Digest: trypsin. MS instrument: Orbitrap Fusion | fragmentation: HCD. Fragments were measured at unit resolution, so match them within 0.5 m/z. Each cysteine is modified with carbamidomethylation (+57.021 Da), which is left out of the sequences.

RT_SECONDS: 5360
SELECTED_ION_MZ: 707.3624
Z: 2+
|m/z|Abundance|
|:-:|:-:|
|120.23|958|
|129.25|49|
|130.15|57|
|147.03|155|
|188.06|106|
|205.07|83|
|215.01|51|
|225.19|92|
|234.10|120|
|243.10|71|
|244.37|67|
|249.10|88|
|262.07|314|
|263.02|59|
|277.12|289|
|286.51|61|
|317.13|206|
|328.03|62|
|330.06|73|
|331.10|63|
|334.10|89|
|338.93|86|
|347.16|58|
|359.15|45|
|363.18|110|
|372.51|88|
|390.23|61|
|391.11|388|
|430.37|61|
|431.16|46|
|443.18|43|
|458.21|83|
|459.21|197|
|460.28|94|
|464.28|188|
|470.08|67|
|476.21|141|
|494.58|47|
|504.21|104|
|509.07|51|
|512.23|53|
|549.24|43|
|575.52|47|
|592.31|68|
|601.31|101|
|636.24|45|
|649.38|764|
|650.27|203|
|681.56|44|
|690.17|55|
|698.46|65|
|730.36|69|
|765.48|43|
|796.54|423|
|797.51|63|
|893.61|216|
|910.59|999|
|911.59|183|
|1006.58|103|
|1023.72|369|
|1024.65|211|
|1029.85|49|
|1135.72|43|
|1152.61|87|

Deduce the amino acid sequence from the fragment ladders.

Neutral mass 1412.710 Da (precursor m/z 707.3624, 2+).

y fragments, read from the C-terminus, starting with one water and one proton (19.018):
y1 147.03: +128.01 = K/Q
y3 317.13: +170.10 = a gap (could be A + V, or G + L/I, in either order)
y4 464.28: +147.15 = F
y5 592.31: +128.03 = K/Q
y6 649.38: +57.07 = G
y7 796.54: +147.16 = F
y8 910.59: +114.05 = N
y9 1023.72: +113.13 = L/I
y10 1152.61: +128.89 = E
What is left from the last y ion to MH+: 261.11 = a gap (could be C(+57.02) + T, or F + N, or M(+15.99) + N, in either order)

From the N-terminus, the b series, with one proton (1.007) as its origin:
b(n) 262.07: +261.06 = a gap (could be C(+57.02) + T, or F + N, or M(+15.99) + N, in either order)
b(n) 391.11: +129.04 = E
b(n) 504.21: +113.10 = L/I
b(n) 765.48: +261.27 = a gap (could be C(+57.02) + T, or F + N, or M(+15.99) + N, in either order)

Putting the steps together: [gap 261.06]ELNFG(K/Q)F[gap 170.10](K/Q). This is not a full sequence. Leu and Ile weigh the same, so both are written L.

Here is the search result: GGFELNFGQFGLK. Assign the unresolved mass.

- GGF: calculated 261.111, observed 261.06
- GL: calculated 170.106, observed 170.10
Calculated mass 1412.709 Da; observed 1412.710 Da.

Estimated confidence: 99%
Fragment matches: 910.59 = y_8 | 120.23 = F immonium | 649.38 = y_6 | 796.54 = y_7 | 391.11 = b_4 | 1023.72 = y_9 | 262.07 = b_3 | 1024.65 = y_9 iso1 | 317.13 = y_3 | 650.27 = y_6 iso1 | 464.28 = y_4 | 911.59 = y_8 iso1 | 147.03 = y_1 | 476.21 = a_5 | 234.10 = a_3 | 363.18 = a_4 | 504.21 = b_5 | 1006.58 = y_9-17 | 601.31 = b_6-17 | 1152.61 = y_10 | 243.10 = y_2-17 | 592.31 = y_5 | 698.46 = parent-18^2 | 797.51 = y_7 iso1 | 130.15 = y_1-17 | 512.23 = y_9^2 | 765.48 = b_7